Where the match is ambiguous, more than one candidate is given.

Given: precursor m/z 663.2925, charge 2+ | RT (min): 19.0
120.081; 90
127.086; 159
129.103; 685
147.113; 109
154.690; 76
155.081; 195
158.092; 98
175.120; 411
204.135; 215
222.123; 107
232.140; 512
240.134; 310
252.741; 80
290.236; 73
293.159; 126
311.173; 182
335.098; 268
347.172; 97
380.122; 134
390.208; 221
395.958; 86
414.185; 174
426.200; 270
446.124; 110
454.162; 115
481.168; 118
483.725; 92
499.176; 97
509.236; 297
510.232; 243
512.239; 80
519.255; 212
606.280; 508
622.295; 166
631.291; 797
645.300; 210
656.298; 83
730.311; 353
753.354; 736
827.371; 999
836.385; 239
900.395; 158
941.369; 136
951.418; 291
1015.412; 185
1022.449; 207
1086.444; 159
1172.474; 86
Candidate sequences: {"[Gln->pyro-Glu]-QKADM[Oxidation]FSESQR": "confident"}
PTMs: cyclisation to pyroglutamate on the N-terminus and oxidation on M5
Matched intensity: 45%
Bond coverage: 8 of 10
Assignments:
631.291 p-CH4SO^2+
753.354 y6
606.280 y5
175.120 y1
240.134 b2
509.236 b5-CH4SO
951.418 y8-CH4SO
426.200 b4
390.208 y3
519.255 y4
1015.412 y8
311.173 b3
1086.444 y9
900.395 y7
293.159 b3-H2O
222.123 b2-H2O
158.092 y1-NH3
120.081 Imm-F

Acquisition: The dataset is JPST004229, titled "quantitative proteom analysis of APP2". This sample is of Arabidopsis thaliana origin. Proteolysis: trypsin. Spectra were acquired by HCD fragmentation; the instrument was Orbitrap Exploris 480.